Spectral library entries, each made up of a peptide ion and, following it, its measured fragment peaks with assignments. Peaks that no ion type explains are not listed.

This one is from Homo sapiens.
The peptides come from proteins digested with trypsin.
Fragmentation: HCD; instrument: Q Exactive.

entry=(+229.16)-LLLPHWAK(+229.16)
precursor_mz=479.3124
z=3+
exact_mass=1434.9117
   Product m/z         height     assignment
      110.0717             31     immonium H
      159.0918             33     immonium W
      207.1243              9 internal PH-CO
      230.1704             32     intact tag
      235.1189             11    internal PH
      308.6895              1     y(3)-NH3++
      315.2606              8           a(1)
      343.2547             30           b(1)
      376.2755             30           y(1)
      385.7300              1         y(4)++
      428.3435              5           a(2)
      447.3138             53           y(2)
      456.3388             82           b(2)
      541.4277              7           a(3)
      569.4231            100           b(3)
      633.3938             39           y(3)
      666.4786              4           b(4)
      770.4486              5           y(4)
      775.5385              1           a(5)
      803.5290              4           b(5)
Match confidence: very high, 99%